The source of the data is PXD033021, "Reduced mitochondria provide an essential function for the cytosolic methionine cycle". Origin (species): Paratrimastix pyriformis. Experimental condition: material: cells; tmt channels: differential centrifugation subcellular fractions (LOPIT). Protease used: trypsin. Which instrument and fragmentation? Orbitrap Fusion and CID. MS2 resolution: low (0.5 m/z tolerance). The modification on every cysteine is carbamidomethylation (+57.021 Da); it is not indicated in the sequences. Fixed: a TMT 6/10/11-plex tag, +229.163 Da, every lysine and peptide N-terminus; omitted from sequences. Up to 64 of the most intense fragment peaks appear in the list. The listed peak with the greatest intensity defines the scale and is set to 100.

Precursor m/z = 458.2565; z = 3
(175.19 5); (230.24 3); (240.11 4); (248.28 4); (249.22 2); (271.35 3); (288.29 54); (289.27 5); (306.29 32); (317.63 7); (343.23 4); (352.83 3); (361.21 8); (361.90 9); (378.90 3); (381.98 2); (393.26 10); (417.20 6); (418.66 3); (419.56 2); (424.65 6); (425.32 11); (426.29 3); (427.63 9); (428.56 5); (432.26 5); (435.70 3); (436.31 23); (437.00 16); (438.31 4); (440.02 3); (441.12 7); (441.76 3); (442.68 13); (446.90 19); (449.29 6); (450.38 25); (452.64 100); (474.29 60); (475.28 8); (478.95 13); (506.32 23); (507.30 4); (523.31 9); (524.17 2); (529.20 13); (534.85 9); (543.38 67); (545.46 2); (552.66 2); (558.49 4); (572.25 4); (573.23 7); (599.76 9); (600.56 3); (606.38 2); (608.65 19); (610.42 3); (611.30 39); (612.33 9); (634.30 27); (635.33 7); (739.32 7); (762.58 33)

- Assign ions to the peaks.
  y(1) +R 175.19; y(2) +L 288.29; y(3) +E 417.20; y(4) +G 474.29; y(5) +H 611.30; y(5)++ 306.29; y(6) +Q 739.32; b(1) +Y 393.26; b(2) +L 506.32; b(3) +Q 634.30; b(4) +Q 762.58; b(5)++ +H 450.38; b(6)++ +G 478.95; b(7)++ +E 543.38; b(8)++ +L 599.76; y(7)-H2O++ 425.32; a(3) 606.38; precursor-H2O+++ 452.64; y(4) iso1 475.28; b(2) iso1 507.30; y(5) iso1 612.33; b(3) iso1 635.33

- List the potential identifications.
  YLQQHGELR
Reliability: almost certain

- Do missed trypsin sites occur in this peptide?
  No, none.

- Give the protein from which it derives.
  WW domain-containing protein (PAPYR_10386, A0ABQ8U8R0), residues 1193 to 1201.

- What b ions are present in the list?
  b1, b2, b3, b4, b5, b6, b7 and b8.